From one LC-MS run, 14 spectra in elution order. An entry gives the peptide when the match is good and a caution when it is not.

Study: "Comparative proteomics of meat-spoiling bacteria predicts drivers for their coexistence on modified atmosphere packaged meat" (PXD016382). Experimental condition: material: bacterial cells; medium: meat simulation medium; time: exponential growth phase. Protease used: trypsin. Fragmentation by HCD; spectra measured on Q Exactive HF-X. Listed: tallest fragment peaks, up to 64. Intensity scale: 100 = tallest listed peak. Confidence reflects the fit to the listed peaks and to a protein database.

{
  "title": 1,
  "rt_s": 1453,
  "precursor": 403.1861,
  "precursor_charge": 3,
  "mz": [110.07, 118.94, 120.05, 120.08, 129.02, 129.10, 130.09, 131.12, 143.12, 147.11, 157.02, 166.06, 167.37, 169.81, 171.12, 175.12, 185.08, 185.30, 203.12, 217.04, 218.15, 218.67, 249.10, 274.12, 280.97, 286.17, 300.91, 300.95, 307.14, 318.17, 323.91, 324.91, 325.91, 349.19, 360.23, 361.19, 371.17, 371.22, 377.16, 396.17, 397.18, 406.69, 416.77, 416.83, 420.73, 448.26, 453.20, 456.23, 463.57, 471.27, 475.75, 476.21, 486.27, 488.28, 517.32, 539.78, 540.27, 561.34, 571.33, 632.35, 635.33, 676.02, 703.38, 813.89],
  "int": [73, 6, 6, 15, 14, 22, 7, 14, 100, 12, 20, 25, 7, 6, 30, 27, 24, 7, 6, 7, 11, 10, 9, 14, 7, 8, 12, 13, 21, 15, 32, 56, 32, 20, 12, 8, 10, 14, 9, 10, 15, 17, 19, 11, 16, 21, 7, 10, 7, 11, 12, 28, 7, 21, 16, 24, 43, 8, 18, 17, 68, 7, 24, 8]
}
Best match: [Formyl]-HMVAAGHDADR
P(correct): 0.85
Mods: formylation on the N-terminus | Explained intensity: 21%
Identified fragments: {"175.12": "y1 +R", "361.19": "y3 +AD", "476.21": "y4 +D", "307.14": "y5++ +H", "371.17": "y7++ +AG", "406.69": "y8++ +A", "456.23": "y9++ +V", "166.06": "b1 +[Formyl]-H", "396.17": "b3 +MV", "397.18": "prec-H2O+++", "110.07": "imm. H"}

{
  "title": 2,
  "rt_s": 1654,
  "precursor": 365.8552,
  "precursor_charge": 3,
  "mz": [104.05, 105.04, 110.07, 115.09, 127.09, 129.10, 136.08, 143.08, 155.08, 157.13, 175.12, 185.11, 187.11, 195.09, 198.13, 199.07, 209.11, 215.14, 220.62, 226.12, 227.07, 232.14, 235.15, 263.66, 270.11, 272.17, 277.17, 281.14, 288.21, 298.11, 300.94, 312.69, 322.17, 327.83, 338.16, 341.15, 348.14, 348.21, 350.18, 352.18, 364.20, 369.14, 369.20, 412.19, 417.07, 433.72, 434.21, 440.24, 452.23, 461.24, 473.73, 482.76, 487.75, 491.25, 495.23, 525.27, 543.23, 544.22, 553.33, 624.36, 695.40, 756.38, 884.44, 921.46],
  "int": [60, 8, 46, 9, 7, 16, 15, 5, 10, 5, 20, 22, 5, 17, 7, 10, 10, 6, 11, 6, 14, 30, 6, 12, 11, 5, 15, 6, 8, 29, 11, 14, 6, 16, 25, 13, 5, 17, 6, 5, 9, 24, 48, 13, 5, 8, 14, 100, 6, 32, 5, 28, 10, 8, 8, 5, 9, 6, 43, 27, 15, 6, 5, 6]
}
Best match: MAT[Dehydrated]DAAIAHGR
P(correct): 0.45
Next best: MATD[Dehydrated]AAIAHGR (0.45)
Localization is not certain.
Identified fragments, taking the likeliest candidate: {"175.12": "y1 +R", "232.14": "y2 +G", "369.20": "y3 +H", "185.11": "y3++", "440.24": "y4 +A", "220.62": "y4++", "553.33": "y5 +I", "277.17": "y5++", "624.36": "y6 +A", "312.69": "y6++", "695.40": "y7 +A", "348.21": "y7++", "482.76": "y10++ +AT[Dehydrated]D", "543.23": "b6", "352.18": "y3-NH3", "115.09": "internal-AA-CO", "127.09": "internal-AT[Dehydrated]-CO", "143.08": "internal-AA", "155.08": "internal-AT[Dehydrated]", "195.09": "internal-HG", "199.07": "internal-T[Dehydrated]D", "209.11": "internal-AH", "270.11": "internal-AT[Dehydrated]D", "341.15": "internal-AT[Dehydrated]DA", "104.05": "imm. M", "110.07": "imm. H"}

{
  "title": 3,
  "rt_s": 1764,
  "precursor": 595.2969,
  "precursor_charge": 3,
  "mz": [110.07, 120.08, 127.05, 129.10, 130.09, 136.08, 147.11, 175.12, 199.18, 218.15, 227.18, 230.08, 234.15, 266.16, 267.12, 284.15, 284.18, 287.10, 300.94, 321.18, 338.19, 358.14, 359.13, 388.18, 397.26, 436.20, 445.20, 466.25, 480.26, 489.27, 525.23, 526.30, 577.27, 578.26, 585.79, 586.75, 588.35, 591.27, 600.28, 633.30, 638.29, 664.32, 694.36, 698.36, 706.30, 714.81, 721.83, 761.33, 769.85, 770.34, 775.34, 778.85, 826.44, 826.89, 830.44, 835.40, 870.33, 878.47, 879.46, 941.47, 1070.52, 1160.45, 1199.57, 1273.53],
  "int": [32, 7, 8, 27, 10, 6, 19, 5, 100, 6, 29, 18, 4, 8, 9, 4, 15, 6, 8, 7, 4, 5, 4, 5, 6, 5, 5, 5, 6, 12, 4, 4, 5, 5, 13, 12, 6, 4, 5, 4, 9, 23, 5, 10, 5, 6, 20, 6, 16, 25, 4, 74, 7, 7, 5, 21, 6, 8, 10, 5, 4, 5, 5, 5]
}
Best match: LLNN[Deamidated]GAEEDKGDEIHK as its M+1 isotope
P(correct): 0.90
Mods: deamidation on N4 | Explained intensity: 68% | Protein match: Phosphate acyltransferase (plsX, A0ABM9UZJ6) | Species: Leuconostoc gasicomitatum
Identified fragments: {"147.11": "y1 +K", "284.18": "y2 +H", "397.26": "y3 +I", "526.30": "y4 +E", "698.36": "y6 +GD", "826.44": "y7 +K", "941.47": "y8 +D", "1070.52": "y9 +E", "1199.57": "y10 +E", "600.28": "y10++", "664.32": "y12++ +GA", "721.83": "y13++ +N[Deamidated]", "778.85": "y14++ +N", "835.40": "y15++ +L", "227.18": "b2 +LL", "129.10": "y1-H2O", "130.09": "y1-NH3", "266.16": "y2-H2O", "591.27": "y10-H2O++", "769.85": "y14-H2O++", "770.34": "y14-NH3++", "826.89": "y15-NH3++", "199.18": "a2", "230.08": "internal-NN[Deamidated]", "287.10": "internal-NN[Deamidated]G", "110.07": "imm. H"}

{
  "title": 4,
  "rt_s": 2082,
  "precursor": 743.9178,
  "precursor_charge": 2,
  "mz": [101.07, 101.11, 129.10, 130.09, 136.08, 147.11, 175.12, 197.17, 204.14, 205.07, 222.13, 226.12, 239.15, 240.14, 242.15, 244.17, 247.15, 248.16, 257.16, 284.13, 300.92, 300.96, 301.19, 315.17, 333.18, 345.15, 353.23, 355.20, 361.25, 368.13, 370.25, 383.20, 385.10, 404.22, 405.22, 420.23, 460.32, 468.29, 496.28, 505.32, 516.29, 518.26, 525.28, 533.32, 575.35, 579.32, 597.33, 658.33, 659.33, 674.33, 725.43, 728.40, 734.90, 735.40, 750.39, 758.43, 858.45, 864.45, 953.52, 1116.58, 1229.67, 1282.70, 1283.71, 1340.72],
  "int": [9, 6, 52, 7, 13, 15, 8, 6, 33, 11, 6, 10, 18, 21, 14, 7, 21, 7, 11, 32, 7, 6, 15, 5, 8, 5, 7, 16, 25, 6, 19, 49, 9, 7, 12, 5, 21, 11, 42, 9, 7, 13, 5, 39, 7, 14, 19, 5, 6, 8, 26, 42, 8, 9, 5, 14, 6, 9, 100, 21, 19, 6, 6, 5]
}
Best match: KQLYPQPINAEGK as its M+1 isotope
P(correct): 0.99
Mods: none | Explained intensity: 56%
Identified fragments: {"147.11": "y1 +K", "204.14": "y2 +G", "333.18": "y3 +E", "404.22": "y4 +A", "518.26": "y5 +N", "728.40": "y7 +PI", "953.52": "y9 +PQ", "1116.58": "y10 +Y", "1229.67": "y11 +L", "257.16": "b2 +KQ", "370.25": "b3 +L", "533.32": "b4 +Y", "758.43": "b6 +PQ", "1282.70": "b11", "129.10": "y1-H2O", "130.09": "y1-NH3", "315.17": "y3-H2O", "239.15": "b2-H2O", "240.14": "b2-NH3", "353.23": "b3-NH3", "101.11": "a1", "505.32": "a4", "734.90": "prec-NH3++", "226.12": "internal-PQ", "242.15": "internal-QL", "405.22": "internal-QLY", "525.28": "internal-PINAE", "101.07": "imm. Q", "136.08": "imm. Y", "735.40": "prec-NH3++ isotope", "1283.71": "b11 isotope"}

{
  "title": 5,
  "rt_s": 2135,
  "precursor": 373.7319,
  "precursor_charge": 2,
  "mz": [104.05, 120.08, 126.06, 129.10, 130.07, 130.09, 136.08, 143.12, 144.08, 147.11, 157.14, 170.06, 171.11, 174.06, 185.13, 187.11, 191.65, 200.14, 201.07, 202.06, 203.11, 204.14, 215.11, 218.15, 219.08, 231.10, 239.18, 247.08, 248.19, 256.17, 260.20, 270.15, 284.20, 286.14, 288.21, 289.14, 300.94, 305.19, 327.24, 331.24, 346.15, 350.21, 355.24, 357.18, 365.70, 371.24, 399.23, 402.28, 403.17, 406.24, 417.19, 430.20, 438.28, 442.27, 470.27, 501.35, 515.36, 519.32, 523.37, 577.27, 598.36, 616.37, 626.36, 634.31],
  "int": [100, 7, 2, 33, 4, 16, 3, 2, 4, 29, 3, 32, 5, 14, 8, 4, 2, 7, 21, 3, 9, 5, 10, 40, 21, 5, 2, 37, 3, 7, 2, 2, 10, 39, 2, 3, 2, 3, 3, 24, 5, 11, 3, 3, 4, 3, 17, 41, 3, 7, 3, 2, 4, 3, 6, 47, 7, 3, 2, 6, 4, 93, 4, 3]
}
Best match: TELAALK as its M+1 isotope
P(correct): 0.98
Mods: none | Explained intensity: 21% | Protein match: Replication-associated protein RepC (C122C_0154, A0ABM9V439) | Species: Leuconostoc gasicomitatum
Identified fragments: {"147.11": "y1 +K", "260.20": "y2 +L", "331.24": "y3 +A", "402.28": "y4 +A", "515.36": "y5 +L", "231.10": "b2 +TE", "129.10": "y1-H2O", "130.09": "y1-NH3", "203.11": "a2"}

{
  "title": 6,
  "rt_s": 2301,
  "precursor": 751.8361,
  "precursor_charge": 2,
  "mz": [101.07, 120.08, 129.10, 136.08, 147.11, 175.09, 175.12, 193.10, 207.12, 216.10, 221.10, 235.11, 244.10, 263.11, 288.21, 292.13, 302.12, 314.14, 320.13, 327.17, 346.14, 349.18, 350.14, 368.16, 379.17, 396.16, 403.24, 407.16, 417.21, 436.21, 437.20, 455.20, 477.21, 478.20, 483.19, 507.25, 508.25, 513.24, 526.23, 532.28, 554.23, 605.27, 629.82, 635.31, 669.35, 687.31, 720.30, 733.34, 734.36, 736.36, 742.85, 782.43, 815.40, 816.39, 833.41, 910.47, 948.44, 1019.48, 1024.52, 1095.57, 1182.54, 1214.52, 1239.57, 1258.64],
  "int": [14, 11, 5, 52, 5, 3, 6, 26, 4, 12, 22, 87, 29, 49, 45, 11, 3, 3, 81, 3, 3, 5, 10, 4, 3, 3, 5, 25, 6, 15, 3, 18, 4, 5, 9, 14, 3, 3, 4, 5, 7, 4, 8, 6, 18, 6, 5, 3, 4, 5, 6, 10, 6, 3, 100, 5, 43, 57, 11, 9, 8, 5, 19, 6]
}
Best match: DFGYADPTQASSDK as its M+1 isotope
P(correct): 0.99
Mods: none | Explained intensity: 76% | Protein match: Cell division protein FtsA (ftsA, A0A9Q3SZT0) | Species: Leuconostoc gasicomitatum
Identified fragments: {"147.11": "y1 +K", "349.18": "y3 +SD", "436.21": "y4 +S", "507.25": "y5 +A", "635.31": "y6 +Q", "736.36": "y7 +T", "833.41": "y8 +P", "417.21": "y8++", "948.44": "y9 +D", "1019.48": "y10 +A", "1182.54": "y11 +Y", "1239.57": "y12 +G", "263.11": "b2 +DF", "320.13": "b3 +G", "483.19": "b4 +Y", "554.23": "b5 +A", "129.10": "y1-H2O", "815.40": "y8-H2O", "816.39": "y8-NH3", "302.12": "b3-H2O", "235.11": "a2", "292.13": "a3", "455.20": "a4", "526.23": "a5", "193.10": "internal-GY-CO", "221.10": "internal-GY", "314.14": "internal-DPT", "327.17": "internal-PTQ", "350.14": "internal-YAD", "368.16": "internal-FGY", "407.16": "internal-GYAD", "101.07": "imm. Q", "120.08": "imm. F", "136.08": "imm. Y"}

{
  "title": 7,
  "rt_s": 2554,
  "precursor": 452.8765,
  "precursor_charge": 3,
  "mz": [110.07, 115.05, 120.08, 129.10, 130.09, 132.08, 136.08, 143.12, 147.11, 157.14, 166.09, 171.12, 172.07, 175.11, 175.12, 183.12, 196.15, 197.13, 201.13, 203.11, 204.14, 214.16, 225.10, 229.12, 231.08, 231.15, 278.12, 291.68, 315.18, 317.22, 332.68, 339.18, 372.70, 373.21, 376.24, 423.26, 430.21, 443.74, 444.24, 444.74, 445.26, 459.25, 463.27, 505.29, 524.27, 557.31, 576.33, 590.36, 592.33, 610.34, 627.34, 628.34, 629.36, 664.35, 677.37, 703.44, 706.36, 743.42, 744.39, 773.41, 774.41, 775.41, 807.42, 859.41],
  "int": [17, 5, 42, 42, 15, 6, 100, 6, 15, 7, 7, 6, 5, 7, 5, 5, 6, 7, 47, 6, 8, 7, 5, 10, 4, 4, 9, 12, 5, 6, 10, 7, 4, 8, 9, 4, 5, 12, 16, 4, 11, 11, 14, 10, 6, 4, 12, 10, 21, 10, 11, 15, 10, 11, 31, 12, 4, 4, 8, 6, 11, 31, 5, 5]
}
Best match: NGYYDN[Deamidated]GIFHR
P(correct): 0.70
Identified fragments: {"175.12": "y1 +R", "459.25": "y3 +FH", "629.36": "y5 +GI", "315.18": "y5++", "744.39": "y6 +N[Deamidated]", "372.70": "y6++", "859.41": "y7 +D", "430.21": "y7++", "172.07": "b2 +NG", "110.07": "imm. H", "120.08": "imm. F", "136.08": "imm. Y"}

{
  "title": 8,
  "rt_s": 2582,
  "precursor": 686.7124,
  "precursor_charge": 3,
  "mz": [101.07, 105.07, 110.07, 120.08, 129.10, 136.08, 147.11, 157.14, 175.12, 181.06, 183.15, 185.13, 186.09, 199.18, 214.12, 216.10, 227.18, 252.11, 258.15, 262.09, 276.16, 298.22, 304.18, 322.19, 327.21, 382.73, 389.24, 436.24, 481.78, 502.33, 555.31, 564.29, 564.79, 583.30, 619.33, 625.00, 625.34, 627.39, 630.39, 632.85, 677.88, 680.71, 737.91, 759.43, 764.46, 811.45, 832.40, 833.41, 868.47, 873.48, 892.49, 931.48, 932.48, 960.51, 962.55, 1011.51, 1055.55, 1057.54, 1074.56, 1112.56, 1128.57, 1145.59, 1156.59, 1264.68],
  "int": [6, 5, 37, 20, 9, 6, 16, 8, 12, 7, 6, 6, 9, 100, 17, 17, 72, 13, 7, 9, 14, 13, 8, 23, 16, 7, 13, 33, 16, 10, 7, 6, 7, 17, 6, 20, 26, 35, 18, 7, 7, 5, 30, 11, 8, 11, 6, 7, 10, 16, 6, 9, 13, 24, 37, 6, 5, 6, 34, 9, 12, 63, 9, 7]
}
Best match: ALHNFPISSQPTHPELIR as its M+1 isotope
P(correct): 0.99
Mods: none | Explained intensity: 38%
Identified fragments: {"175.12": "y1 +R", "627.39": "y5", "764.46": "y6 +H", "382.73": "y6++", "962.55": "y8 +PT", "481.78": "y8++", "1264.68": "y11 +SSQ", "632.85": "y11++", "737.91": "y13++ +PI", "811.45": "y14++ +F", "868.47": "y15++ +N", "625.00": "y16+++ +H", "185.13": "b2 +AL", "322.19": "b3 +H", "436.24": "b4 +N", "583.30": "b5 +F", "304.18": "b3-H2O", "157.14": "a2", "555.31": "a5", "680.71": "prec-NH3+++", "101.07": "imm. Q", "110.07": "imm. H", "120.08": "imm. F", "625.34": "y16+++ isotope"}

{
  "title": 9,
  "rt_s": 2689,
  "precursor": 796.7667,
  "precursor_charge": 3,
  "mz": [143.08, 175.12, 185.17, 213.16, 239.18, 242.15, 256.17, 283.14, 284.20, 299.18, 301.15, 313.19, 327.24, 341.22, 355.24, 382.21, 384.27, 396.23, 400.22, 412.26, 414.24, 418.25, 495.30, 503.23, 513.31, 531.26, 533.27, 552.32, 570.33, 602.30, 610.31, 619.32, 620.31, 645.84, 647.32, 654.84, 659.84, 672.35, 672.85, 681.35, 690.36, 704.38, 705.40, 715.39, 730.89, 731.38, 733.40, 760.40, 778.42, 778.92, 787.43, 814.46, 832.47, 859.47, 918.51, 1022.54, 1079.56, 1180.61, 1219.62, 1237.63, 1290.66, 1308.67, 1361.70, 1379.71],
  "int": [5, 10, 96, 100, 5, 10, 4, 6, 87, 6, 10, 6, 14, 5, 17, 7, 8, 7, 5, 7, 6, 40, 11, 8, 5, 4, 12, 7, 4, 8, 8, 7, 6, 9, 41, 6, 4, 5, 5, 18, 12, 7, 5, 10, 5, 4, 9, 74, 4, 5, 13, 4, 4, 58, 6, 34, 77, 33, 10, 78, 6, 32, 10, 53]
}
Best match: TGTIRPQQMQGGTITISNLGSAR as its M+1 isotope
P(correct): 0.30
Identified fragments: {"175.12": "y1 +R", "704.38": "y7", "918.51": "y9 +TI", "400.22": "y8-H2O++", "1180.61": "b11-H2O", "1237.63": "b12-H2O", "619.32": "b12-H2O++"}

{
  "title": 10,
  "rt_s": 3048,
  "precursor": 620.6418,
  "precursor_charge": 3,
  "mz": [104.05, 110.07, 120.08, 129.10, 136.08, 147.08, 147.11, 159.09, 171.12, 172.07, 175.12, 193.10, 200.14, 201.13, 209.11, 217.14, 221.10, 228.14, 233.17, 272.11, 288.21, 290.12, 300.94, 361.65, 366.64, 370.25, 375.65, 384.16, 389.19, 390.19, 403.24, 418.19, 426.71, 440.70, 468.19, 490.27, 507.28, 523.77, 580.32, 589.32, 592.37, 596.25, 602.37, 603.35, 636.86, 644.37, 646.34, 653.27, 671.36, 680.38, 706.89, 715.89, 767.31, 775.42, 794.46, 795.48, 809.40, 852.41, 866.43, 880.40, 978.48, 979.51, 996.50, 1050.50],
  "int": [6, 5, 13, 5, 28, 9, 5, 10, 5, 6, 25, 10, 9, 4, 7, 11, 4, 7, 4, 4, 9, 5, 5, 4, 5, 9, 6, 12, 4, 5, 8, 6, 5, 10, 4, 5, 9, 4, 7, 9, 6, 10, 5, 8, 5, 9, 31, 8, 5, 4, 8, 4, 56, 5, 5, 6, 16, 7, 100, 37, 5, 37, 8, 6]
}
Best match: AHGDSQGNIIGYGWLDR as its M+1 isotope
P(correct): 0.99
Mods: none | Explained intensity: 67% | Protein match: Alpha/beta hydrolase (C122C_0859, A0A9Q3SXU5) | Species: Leuconostoc gasicomitatum
Identified fragments: {"175.12": "y1 +R", "403.24": "y3 +LD", "589.32": "y4 +W", "646.34": "y5 +G", "809.40": "y6 +Y", "866.43": "y7 +G", "979.51": "y8 +I", "209.11": "b2 +AH", "468.19": "b5 +GDS", "596.25": "b6 +Q", "653.27": "b7 +G", "767.31": "b8 +N", "384.16": "b8++", "880.40": "b9 +I", "440.70": "b9++", "375.65": "b8-NH3++", "852.41": "a9", "171.12": "internal-IG", "172.07": "internal-GN", "193.10": "internal-GY-CO", "200.14": "internal-NI-CO", "221.10": "internal-GY", "228.14": "internal-NI", "110.07": "imm. H", "136.08": "imm. Y", "159.09": "imm. W"}

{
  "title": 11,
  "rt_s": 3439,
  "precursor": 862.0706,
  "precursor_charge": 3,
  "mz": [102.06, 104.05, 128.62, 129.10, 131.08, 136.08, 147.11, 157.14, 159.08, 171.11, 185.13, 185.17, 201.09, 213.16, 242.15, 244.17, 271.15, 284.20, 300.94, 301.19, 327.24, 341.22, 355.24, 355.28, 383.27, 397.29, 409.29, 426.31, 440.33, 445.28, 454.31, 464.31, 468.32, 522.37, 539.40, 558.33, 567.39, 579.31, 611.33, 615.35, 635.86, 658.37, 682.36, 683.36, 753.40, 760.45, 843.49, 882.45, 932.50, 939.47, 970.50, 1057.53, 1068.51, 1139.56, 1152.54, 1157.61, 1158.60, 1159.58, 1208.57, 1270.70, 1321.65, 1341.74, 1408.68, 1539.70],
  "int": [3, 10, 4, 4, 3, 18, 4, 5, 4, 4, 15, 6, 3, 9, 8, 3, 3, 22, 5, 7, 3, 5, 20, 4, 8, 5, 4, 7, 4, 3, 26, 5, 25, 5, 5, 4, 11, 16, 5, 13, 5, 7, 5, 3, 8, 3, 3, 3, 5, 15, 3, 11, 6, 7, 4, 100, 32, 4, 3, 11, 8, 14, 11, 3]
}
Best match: SAMDDLKLDYYEAEGEAAFYGPK as its M+1 isotope
P(correct): 0.99
Mods: none | Explained intensity: 18% | Protein match: Threonine--tRNA ligase (thrS, A0A9Q3T008) | Species: Leuconostoc gasicomitatum
Identified fragments: {"147.11": "y1 +K", "244.17": "y2 +P", "301.19": "y3 +G", "611.33": "y5 +FY", "682.36": "y6 +A", "753.40": "y7 +A", "882.45": "y8 +E", "939.47": "y9 +G", "1068.51": "y10 +E", "1139.56": "y11 +A", "159.08": "b2 +SA", "1152.54": "b10", "129.10": "y1-H2O", "131.08": "a2", "102.06": "imm. E", "104.05": "imm. M", "136.08": "imm. Y"}

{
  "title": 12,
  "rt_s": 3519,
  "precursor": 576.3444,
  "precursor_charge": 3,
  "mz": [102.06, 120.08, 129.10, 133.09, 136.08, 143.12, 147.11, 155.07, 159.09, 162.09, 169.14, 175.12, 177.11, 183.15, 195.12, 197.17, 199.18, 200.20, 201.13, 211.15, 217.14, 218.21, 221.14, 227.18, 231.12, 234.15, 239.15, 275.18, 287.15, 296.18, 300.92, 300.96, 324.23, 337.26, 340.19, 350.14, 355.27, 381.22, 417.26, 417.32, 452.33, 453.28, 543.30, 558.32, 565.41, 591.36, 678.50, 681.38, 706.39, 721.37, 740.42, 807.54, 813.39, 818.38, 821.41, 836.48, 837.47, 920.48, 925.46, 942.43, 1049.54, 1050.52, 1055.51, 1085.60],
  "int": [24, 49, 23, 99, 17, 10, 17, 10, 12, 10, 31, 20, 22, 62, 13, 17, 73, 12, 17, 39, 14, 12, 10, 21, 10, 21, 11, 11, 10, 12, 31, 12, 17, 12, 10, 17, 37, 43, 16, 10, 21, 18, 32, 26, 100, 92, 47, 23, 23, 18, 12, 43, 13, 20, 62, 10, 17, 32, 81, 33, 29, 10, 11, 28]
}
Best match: KLIPLIEVDDPIFSK
P(correct): 0.99
Mods: none | Explained intensity: 44%
Identified fragments: {"147.11": "y1 +K", "234.15": "y2 +S", "381.22": "y3 +F", "591.36": "y5 +PI", "296.18": "y5++", "706.39": "y6 +D", "821.41": "y7 +D", "920.48": "y8 +V", "1049.54": "y9 +E", "355.27": "b3 +KLI", "452.33": "b4 +P", "565.41": "b5 +L", "678.50": "b6 +I", "807.54": "b7 +E", "129.10": "y1-H2O", "337.26": "b3-H2O", "169.14": "b3-H2O++", "324.23": "internal-LIP", "453.28": "internal-PLIE", "102.06": "imm. E", "120.08": "imm. F"}

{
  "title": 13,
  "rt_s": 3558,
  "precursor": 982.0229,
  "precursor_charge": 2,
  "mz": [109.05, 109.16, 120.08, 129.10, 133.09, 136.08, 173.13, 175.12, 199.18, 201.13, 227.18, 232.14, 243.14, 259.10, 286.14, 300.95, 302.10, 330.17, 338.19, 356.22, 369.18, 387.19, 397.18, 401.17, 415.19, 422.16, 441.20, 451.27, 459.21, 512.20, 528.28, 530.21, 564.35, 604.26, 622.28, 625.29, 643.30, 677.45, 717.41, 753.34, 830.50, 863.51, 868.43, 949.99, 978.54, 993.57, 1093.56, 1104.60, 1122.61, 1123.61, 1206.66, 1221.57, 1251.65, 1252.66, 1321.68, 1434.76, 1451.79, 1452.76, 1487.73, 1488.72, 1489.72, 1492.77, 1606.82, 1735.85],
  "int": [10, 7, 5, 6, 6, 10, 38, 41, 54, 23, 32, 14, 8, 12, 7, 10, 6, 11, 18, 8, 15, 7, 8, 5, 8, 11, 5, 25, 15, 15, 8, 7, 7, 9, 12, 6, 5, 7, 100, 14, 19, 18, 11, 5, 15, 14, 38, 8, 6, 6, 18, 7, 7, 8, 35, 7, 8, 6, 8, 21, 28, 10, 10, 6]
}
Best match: LIEN[Deamidated]GIDIDDGELIIYR as its M+1 isotope
P(correct): 0.90
Mods: deamidation on N4 | Explained intensity: 42%
Identified fragments: {"175.12": "y1 +R", "338.19": "y2 +Y", "451.27": "y3 +I", "564.35": "y4 +I", "677.45": "y5 +L", "863.51": "y7 +GE", "978.54": "y8 +D", "1093.56": "y9 +D", "1206.66": "y10 +I", "1321.68": "y11 +D", "1434.76": "y12 +I", "1606.82": "y14 +N[Deamidated]G", "1735.85": "y15 +E", "868.43": "y15++", "227.18": "b2 +LI", "356.22": "b3 +E", "528.28": "b5 +N[Deamidated]G", "199.18": "a2", "286.14": "internal-N[Deamidated]GI", "302.10": "internal-EN[Deamidated]G", "401.17": "internal-N[Deamidated]GID", "415.19": "internal-IEN[Deamidated]G", "136.08": "imm. Y"}

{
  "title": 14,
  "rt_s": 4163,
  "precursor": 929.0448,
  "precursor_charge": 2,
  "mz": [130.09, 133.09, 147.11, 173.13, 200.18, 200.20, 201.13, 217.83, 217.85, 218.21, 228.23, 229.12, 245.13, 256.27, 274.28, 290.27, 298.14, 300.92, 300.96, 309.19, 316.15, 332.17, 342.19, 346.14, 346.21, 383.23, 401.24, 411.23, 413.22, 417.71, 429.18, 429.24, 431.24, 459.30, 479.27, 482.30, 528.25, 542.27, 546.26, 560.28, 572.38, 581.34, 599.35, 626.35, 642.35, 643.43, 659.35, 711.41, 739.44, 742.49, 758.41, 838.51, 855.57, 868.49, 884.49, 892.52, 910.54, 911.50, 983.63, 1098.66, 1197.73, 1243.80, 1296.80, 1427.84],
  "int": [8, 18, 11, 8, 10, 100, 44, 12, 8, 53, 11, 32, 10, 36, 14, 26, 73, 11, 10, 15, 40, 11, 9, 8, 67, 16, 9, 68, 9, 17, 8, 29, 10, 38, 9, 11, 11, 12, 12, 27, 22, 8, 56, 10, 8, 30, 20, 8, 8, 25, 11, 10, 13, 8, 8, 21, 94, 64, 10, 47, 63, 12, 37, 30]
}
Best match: DISIMVVDQIVALIAQK as its M+1 isotope
P(correct): 0.99
Mods: none | Explained intensity: 51%
Identified fragments: {"147.11": "y1 +K", "346.21": "y3 +AQ", "459.30": "y4 +I", "572.38": "y5 +L", "643.43": "y6 +A", "742.49": "y7 +V", "855.57": "y8 +I", "983.63": "y9 +Q", "1098.66": "y10 +D", "1197.73": "y11 +V", "1296.80": "y12 +V", "1427.84": "y13 +M", "229.12": "b2 +DI", "316.15": "b3 +S", "429.24": "b4 +I", "560.28": "b5 +M", "659.35": "b6 +V", "758.41": "b7 +V", "130.09": "y1-NH3", "298.14": "b3-H2O", "411.23": "b4-H2O", "542.27": "b5-H2O", "201.13": "a2", "401.24": "a4", "245.13": "internal-IM", "332.17": "internal-SIM", "431.24": "internal-SIMV"}